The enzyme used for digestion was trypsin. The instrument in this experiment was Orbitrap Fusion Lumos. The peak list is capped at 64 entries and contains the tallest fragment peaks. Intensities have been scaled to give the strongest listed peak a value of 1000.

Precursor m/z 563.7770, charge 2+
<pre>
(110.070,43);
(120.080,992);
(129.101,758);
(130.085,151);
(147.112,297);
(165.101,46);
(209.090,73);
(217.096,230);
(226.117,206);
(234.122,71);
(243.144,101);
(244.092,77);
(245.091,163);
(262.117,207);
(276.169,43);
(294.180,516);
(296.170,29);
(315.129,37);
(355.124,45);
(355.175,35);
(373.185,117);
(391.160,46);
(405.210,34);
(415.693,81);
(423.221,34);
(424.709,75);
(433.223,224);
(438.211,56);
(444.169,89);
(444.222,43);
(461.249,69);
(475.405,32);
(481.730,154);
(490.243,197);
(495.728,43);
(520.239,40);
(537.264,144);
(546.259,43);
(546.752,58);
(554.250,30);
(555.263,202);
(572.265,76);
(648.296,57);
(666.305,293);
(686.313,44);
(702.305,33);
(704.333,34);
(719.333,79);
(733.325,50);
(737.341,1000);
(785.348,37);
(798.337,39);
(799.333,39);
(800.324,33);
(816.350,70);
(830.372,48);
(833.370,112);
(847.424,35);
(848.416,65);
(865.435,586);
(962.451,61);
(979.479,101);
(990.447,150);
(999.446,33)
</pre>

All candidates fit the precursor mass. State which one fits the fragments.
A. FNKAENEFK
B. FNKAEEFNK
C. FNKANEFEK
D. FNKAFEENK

The answer is FNKAENEFK, option A.

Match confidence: confident, 99%
Ion assignments:
* 147.112 = y1
* 294.180 = y2
* 423.221 = y3
* 537.264 = y4
* 666.305 = y5
* 737.341 = y6
* 865.435 = y7
* 433.223 = y7(2+)
* 979.479 = y8
* 490.243 = y8(2+)
* 262.117 = b2
* 461.249 = b4
* 704.333 = b6
* 833.370 = b7
* 129.101 = y1-H2O
* 130.085 = y1-NH3
* 276.169 = y2-H2O
* 405.210 = y3-H2O
* 520.239 = y4-NH3
* 648.296 = y5-H2O
* 719.333 = y6-H2O
* 847.424 = y7-H2O
* 848.416 = y7-NH3
* 424.709 = y7-NH3(2+)
* 962.451 = y8-NH3
* 481.730 = y8-NH3(2+)
* 245.091 = b2-NH3
* 373.185 = b3-NH3
* 444.222 = b4-NH3
* 816.350 = b7-NH3
* 234.122 = a2
* 555.263 = prec-NH3(2+)
* 243.144 = int(NK)
* 244.092 = int(EN)
* 315.129 = int(AEN)
* 391.160 = int(NEF)
* 444.169 = int(AENE)
* 120.080 = imm. F